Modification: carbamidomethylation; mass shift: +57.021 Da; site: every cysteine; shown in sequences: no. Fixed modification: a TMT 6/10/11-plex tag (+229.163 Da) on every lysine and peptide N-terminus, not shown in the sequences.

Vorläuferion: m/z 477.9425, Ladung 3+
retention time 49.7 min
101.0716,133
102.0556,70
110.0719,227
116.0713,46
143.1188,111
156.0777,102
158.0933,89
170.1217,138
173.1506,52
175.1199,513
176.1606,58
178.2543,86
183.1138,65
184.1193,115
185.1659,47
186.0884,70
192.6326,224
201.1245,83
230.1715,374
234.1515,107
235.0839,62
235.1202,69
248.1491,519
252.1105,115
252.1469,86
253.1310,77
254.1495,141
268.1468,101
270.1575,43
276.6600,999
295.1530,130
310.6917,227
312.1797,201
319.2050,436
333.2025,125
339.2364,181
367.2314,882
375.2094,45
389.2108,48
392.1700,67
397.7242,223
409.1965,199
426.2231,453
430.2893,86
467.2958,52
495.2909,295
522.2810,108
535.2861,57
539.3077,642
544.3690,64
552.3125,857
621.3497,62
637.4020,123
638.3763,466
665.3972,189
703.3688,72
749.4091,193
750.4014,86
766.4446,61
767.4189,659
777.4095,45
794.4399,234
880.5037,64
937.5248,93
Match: HQGIEVINHR (confidence 99%)
Modified residues: only the fixed ones | Chemical formula: C59[13C]4H103N20[15N]O17 | Precursor mass error: +7.8 ppm | Matched intensity: 79% | Bonds covered: 9 of 9 | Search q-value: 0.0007 | From protein: Stage 0 sporulation protein A homolog (Dhaf_1529, B8FP56) | Residues: 126-135 | Organism: Desulfitobacterium hafniense
Annotation: 101.0716 (Imm-Q), 102.0556 (Imm-E), 110.0719 (Imm-H), 158.0933 (y1-NH3), 175.1199 (y1), 184.1193 (b1++), 186.0884 (int(QG)), 230.1715 (tag ion), 248.1491 (b2++), 252.1105 (int(NH)), 268.1468 (b3-NH3++), 270.1575 (y4++), 276.6600 (b3++), 295.1530 (y2-NH3), 312.1797 (y2), 333.2025 (b4++), 339.2364 (a1), 367.2314 (b1), 375.2094 (y6-H2O++), 389.2108 (b5-NH3++), 397.7242 (b5++), 409.1965 (y3-NH3), 426.2231 (y3), 467.2958 (a2), 495.2909 (b2), 522.2810 (y4-NH3), 535.2861 (b3-NH3), 539.3077 (y4), 552.3125 (b3), 621.3497 (y5-NH3), 637.4020 (a4), 638.3763 (y5), 665.3972 (b4), 749.4091 (y6-H2O), 766.4446 (a5), 767.4189 (y6), 777.4095 (b5-NH3), 794.4399 (b5), 880.5037 (y7), 937.5248 (y8)

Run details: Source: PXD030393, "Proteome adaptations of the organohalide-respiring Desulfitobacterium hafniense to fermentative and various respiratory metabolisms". The sample material stems from Desulfitobacterium hafniense DCB-2. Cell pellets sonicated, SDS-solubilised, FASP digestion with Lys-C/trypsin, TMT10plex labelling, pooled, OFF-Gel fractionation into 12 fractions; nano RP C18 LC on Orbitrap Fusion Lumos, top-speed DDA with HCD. Sample conditions: strain: DCB-2; material: cells; extract: OFF-Gel peptide fraction; fraction: 10. Cleaved with trypsin. These are HCD spectra acquired on Orbitrap Fusion Lumos.